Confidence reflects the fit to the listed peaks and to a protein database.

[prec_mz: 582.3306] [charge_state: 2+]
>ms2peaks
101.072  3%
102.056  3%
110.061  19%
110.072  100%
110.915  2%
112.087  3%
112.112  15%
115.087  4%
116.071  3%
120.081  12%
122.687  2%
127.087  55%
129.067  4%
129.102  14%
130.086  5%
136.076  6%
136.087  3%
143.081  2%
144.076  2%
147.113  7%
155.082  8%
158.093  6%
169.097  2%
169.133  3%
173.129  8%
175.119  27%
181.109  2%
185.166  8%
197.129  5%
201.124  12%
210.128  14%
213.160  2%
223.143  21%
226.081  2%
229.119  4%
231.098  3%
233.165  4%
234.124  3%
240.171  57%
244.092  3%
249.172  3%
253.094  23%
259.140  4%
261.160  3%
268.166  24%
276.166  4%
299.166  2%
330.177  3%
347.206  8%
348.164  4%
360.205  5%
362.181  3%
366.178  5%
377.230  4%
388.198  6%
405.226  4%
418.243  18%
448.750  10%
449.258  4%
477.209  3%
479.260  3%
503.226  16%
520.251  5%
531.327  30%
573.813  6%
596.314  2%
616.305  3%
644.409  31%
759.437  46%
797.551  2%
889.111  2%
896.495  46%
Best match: [+26.0157]-QLHDILAATR
Reliability: 80%
Runners-up: none
Identified fragments: y(1) +R (175.119), y(2) +T (276.166), y(3) +A (347.206), y(4) +A (418.243), y(5) +L (531.327), y(6) +I (644.409), y(7) +D (759.437), y(8) +H (896.495), y(8)(2+) (448.750), b(1) +[+26.0157]-Q (155.082), b(2) +L (268.166), b(3) +H (405.226), b(4) +D (520.251), y(1)-NH3 (158.093), y(2)-NH3 (259.140), y(3)-NH3 (330.177), b(3)-NH3 (388.198), b(4)-NH3 (503.226), b(5)-NH3 (616.305), a(1) (127.087), a(2) (240.171), a(3) (377.230), precursor-NH3(2+) (573.813), internal AA-CO (115.087), internal AA (143.081), internal DI-CO (201.124), internal DI (229.119), internal HD (253.094), internal LHD (366.178), internal LHDI (479.260), Imm-Q (101.072), Imm-H (110.072), Imm-R-NH3 (112.087)

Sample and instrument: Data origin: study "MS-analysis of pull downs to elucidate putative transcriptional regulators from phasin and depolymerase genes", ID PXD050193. The analysed material came from Cupriavidus necator H16. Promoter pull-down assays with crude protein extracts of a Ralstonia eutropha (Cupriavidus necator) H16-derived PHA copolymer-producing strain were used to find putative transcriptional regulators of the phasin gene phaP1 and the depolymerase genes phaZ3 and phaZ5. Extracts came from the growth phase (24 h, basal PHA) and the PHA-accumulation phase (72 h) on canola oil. Sample conditions: strain: Re2058/pCB113 (derived from H16); material: promoter pull-down eluate from crude protein extract; medium: mineral salts medium with canola oil and urea; treatment: promoter DNA pull-down. Digestion: trypsin. The instrument used was Q Exactive HF. Processing: isotope clusters collapsed and converted to charge 1; other peaks left as measured.